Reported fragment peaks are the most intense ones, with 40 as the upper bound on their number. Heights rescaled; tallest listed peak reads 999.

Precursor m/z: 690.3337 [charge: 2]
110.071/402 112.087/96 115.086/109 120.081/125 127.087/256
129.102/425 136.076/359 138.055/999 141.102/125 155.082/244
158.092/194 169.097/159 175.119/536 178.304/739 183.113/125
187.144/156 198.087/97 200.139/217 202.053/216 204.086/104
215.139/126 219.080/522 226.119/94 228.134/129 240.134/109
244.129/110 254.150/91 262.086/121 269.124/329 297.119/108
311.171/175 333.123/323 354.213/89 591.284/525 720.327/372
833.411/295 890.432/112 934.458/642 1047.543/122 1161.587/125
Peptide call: AM[Oxidation]NITIEGGASSGR [near certain]
Elemental formula: C54H94N18O22S
Precursor error: +1.3 ppm
Measured neutral mass: 1378.653 Da
Peak annotations: {"y1": 175.119, "y7": 591.284, "y8": 720.327, "y9": 833.411, "y10": 934.458, "y11": 1047.543, "y12": 1161.587, "b2": 219.080, "b3": 333.123, "y1-17": 158.092, "b2-64": 155.082, "b3-64": 269.124, "immonium R-17": 112.087}

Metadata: Sample source (organism): Scylla paramamosain. Peptides were produced with trypsin as the protease. Spectra were acquired by HCD fragmentation; the instrument was Orbitrap Fusion Lumos.